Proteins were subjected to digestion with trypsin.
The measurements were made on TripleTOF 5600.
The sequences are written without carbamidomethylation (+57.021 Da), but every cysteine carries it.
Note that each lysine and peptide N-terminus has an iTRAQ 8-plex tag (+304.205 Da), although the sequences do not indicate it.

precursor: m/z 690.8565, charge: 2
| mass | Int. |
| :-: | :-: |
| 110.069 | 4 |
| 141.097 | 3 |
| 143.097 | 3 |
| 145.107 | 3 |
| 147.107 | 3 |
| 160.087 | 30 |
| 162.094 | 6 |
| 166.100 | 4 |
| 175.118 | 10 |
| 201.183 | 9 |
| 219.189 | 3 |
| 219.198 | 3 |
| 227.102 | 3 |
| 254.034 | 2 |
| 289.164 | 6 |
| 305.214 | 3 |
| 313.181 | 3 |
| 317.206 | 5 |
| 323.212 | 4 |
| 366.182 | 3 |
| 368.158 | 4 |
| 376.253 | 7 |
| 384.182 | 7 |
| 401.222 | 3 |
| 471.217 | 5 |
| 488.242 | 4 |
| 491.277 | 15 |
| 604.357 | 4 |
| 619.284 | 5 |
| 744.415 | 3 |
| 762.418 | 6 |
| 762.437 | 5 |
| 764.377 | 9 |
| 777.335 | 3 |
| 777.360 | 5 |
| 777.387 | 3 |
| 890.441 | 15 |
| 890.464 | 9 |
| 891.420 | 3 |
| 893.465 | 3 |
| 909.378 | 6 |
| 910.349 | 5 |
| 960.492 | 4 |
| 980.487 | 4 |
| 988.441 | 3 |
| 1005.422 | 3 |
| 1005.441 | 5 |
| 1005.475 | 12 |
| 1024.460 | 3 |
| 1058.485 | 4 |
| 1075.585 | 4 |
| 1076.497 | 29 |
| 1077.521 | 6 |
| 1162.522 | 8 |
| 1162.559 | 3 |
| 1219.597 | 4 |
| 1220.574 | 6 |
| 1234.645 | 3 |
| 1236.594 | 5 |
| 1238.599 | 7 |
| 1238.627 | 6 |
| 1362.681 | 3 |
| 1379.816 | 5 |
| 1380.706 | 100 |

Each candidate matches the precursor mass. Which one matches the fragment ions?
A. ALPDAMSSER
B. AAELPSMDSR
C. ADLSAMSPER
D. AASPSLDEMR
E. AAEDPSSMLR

Answer: C (ADLSAMSPER). Tally of matched b and y ions: 3 for A, 3 for B, 13 for C, 3 for D and 3 for E.

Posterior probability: 0.99
Marked peaks: 175.118 [y1]; 305.214 [cleaved tag]; 376.253 [b1]; 384.182 [y3-NH3]; 401.222 [y3]; 471.217 [y4-NH3]; 488.242 [y4]; 491.277 [b2]; 604.357 [b3]; 619.284 [y5]; 744.415 [b5-H2O]; 762.437 [b5]; 777.360 [y7]; 890.441 [y8]; 893.465 [b6]; 980.487 [b7]; 988.441 [y9-NH3]; 1005.475 [y9]; 1380.706 [precursor]